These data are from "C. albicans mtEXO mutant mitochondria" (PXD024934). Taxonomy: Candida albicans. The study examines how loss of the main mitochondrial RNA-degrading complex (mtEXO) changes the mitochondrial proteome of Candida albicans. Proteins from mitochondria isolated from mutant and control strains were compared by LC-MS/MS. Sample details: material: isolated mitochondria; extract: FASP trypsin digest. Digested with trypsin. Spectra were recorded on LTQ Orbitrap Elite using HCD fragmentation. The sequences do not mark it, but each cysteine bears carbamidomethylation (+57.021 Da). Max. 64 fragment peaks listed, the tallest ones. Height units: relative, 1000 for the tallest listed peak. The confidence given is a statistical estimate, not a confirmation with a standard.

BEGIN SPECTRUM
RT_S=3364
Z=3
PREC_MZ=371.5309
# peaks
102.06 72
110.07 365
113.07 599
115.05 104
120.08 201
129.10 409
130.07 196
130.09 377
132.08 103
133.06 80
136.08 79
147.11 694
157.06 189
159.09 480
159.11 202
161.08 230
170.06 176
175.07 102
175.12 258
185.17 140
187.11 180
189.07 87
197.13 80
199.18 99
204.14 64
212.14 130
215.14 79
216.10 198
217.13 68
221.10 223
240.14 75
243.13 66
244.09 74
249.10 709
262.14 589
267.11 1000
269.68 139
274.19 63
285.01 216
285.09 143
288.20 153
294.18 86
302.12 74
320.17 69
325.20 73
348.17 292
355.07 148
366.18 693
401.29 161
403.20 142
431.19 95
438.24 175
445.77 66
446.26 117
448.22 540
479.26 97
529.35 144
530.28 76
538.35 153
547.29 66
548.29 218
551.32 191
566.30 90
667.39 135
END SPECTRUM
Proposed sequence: EHVLSVWDK (very high, 99%)
Mods: none; Molecular formula: C51H77N13O15; Monoisotopic mass: 1111.5662 Da; Error: +4.2 ppm; Bonds covered: 7 of 8; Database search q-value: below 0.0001; Protein match: Transmembrane protein (CAALFM_C500100CA, A0A1D8PMU2); Location: 181-189; Protein's organism: Candida albicans
Identified fragments: a1 (102.06), immonium H (110.07), y1-H2O (129.10), y1-NH3 (130.09), y1 (147.11), immonium W (159.09), SV-CO internal (159.11), SV internal (187.11), y3-NH3^2 (216.10), b4^2 (240.14), b2-H2O (249.10), y2 (262.14), b2 (267.11), WD internal (302.12), b3-H2O (348.17), b3 (366.18), y3-NH3 (431.19), y3 (448.22), b4 (479.26), y4 (547.29), b5-H2O (548.29), b5 (566.30)